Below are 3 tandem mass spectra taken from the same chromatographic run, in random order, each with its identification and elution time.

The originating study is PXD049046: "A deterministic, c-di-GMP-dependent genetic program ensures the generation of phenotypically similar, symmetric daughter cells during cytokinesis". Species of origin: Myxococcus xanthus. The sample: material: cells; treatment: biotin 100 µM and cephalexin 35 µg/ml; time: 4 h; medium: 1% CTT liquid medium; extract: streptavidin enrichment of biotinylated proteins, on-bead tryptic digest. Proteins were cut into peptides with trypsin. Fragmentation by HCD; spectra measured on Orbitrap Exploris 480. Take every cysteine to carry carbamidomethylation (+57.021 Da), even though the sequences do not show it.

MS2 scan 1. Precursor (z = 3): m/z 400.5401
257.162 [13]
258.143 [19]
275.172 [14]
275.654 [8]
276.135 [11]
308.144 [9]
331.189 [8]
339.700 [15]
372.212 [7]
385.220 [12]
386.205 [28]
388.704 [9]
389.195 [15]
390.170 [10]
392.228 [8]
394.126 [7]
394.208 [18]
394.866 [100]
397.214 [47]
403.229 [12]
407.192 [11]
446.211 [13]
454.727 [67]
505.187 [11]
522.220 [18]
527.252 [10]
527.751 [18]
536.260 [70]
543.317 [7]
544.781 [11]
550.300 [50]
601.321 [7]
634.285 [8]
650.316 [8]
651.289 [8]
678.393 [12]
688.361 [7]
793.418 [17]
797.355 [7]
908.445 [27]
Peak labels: 275.172 -> y2 | 403.229 -> y3 | 550.300 -> y4 | 275.654 -> y4²⁺ | 678.393 -> y5 | 339.700 -> y5²⁺ | 793.418 -> y6 | 397.214 -> y6²⁺ | 908.445 -> y7 | 454.727 -> y7²⁺ | 536.260 -> y8²⁺ | 407.192 -> b3 | 522.220 -> b4 | 650.316 -> b5 | 527.252 -> b8²⁺ | 257.162 -> y2-H2O | 258.143 -> y2-NH3 | 385.220 -> y3-H2O | 386.205 -> y3-NH3 | 331.189 -> y5-NH3²⁺ | 388.704 -> y6-NH3²⁺ | 446.211 -> y7-NH3²⁺ | 527.751 -> y8-NH3²⁺ | 390.170 -> b3-NH3 | 505.187 -> b4-NH3 | 394.866 -> precursor-NH3³⁺ | 276.135 -> FQ internal | 394.126 -> YN(deam)D internal
Leading candidate: KYN(deam)DKFQQK - confident
Retention time: 8.3 min

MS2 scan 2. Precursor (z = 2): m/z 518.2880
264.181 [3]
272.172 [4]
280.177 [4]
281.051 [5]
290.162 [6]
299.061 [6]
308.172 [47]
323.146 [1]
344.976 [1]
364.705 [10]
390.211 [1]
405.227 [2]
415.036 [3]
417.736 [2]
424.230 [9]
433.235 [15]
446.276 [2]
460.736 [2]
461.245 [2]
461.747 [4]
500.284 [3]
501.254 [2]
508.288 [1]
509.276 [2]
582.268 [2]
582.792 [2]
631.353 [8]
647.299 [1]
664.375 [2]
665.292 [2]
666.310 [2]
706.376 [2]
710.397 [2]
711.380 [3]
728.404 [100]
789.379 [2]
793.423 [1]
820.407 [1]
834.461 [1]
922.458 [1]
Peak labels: 390.211 -> y4 | 461.245 -> y5 | 631.353 -> y7 | 728.404 -> y8 | 364.705 -> y8²⁺ | 433.235 -> y9²⁺ | 461.747 -> y10²⁺ | 308.172 -> b3 | 405.227 -> b4 | 710.397 -> y8-H2O | 711.380 -> y8-NH3 | 424.230 -> y9-H2O²⁺ | 290.162 -> b3-H2O | 280.177 -> a3
Leading candidate: LGHPIGASGAR - confident
Retention time: 14.2 min

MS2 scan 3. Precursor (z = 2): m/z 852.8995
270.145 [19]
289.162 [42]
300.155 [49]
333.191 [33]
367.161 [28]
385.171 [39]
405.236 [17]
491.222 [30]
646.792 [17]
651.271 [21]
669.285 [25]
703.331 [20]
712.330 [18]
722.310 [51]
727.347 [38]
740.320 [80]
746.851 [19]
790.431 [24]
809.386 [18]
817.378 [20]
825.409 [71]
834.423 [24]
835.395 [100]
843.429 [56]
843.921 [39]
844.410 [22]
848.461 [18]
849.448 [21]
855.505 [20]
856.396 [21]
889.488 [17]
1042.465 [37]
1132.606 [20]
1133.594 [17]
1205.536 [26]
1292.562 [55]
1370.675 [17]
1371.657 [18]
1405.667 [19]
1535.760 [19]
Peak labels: 289.162 -> y3 | 491.222 -> y5 | 727.347 -> y7 | 856.396 -> y8 | 1042.465 -> y9 | 1205.536 -> y10 | 1292.562 -> y11 | 646.792 -> y11²⁺ | 1405.667 -> y12 | 703.331 -> y12²⁺ | 300.155 -> b3
Leading candidate: DALLSYWEHVSN(deam)GGR - confident
Retention time: 29.4 min